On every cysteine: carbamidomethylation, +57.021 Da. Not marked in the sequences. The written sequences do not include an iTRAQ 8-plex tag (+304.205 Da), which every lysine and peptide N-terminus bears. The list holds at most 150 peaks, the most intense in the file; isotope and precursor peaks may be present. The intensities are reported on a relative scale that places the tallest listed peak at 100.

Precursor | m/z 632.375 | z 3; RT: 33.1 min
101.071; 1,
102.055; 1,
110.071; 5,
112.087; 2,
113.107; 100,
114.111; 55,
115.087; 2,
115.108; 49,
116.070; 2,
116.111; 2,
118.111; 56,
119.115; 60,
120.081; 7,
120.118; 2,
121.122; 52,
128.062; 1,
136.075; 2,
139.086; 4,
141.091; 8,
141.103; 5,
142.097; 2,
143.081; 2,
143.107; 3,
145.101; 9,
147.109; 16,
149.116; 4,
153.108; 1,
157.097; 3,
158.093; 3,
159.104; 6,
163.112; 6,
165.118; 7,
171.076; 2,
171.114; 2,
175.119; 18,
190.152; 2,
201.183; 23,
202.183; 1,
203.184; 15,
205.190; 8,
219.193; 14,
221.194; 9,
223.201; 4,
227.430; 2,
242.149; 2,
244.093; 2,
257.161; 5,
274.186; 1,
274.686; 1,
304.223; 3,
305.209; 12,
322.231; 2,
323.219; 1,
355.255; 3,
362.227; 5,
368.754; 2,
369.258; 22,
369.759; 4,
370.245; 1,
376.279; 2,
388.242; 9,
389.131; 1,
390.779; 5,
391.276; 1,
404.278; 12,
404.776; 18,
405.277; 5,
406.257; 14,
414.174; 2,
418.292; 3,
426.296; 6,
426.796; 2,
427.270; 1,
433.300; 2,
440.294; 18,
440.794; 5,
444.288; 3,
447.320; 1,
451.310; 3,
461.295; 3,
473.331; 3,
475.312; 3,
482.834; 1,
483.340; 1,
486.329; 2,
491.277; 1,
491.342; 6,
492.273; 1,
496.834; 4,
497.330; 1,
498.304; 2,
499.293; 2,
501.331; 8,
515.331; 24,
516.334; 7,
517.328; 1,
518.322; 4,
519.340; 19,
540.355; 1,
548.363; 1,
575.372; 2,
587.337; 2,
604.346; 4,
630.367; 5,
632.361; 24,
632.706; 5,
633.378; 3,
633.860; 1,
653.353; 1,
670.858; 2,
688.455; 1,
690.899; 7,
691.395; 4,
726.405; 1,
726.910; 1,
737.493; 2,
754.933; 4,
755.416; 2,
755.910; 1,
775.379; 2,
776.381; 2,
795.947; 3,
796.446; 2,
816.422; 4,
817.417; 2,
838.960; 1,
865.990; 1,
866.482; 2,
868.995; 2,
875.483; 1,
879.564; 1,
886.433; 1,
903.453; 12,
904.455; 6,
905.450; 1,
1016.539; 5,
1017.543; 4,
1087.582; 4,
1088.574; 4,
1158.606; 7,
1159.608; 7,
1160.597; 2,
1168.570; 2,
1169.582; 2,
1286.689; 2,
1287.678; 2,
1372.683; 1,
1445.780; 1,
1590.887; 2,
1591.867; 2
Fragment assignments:
mz,ion
175.12,y(1)+
274.19,y(2)+
444.29,y(4)+
515.33,y(5)+
630.37,y(6)+
816.42,y(8)+
903.45,y(9)+
1016.54,y(10)+
1087.58,y(11)+
1158.61,y(12)+
369.26,b(1)++
404.78,b(2)++
440.29,b(3)++
496.83,b(4)++
540.36,b(5)++
690.90,b(8)++
726.41,b(9)++
754.93,b(10)++
158.09,y(1)-NH3+
257.16,y(2)-NH3+
370.25,y(3)-NH3+
427.27,y(4)-NH3+
498.30,y(5)-NH3+
886.43,y(9)-NH3+
242.15,int AGL
244.09,int N(+0.98)AG
389.13,int SGEN(+0.98)
102.06,Imm-E
112.09,Imm-R-NH3
113.11,tag reporter
114.11,tag reporter
115.11,tag reporter
116.11,tag reporter
118.11,tag reporter
119.12,tag reporter
120.12,tag reporter
121.12,tag reporter
369.76,b(1)++ isotope
405.28,b(2)++ isotope
440.79,b(3)++ isotope
516.33,y(5)+ isotope
691.40,b(8)++ isotope
726.91,b(9)++ isotope
904.46,y(9)+ isotope
1017.54,y(10)+ isotope
1159.61,y(12)+ isotope
Hits:
1. KAAISGEN(+0.98)AGLVR	0.99
Modified residues: deamidation on N8 | Formula: C68[13C]14H143N23[15N]2O25 | Theoretical neutral mass: 1894.1097 Da | Share of listed intensity explained: 59% | Bond coverage: 11 of 12 | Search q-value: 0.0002

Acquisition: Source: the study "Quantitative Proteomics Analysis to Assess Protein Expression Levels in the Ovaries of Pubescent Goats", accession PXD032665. Taxonomy: Capra hircus. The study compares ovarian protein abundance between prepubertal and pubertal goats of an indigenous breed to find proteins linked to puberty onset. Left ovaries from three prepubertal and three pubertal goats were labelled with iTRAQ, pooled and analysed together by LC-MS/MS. Sample conditions: strain: Anhui white goat; material: ovary; itraq mix: prepubertal and pubertal ovaries. Cleavage enzyme: trypsin. MS/MS acquired on Q Exactive HF.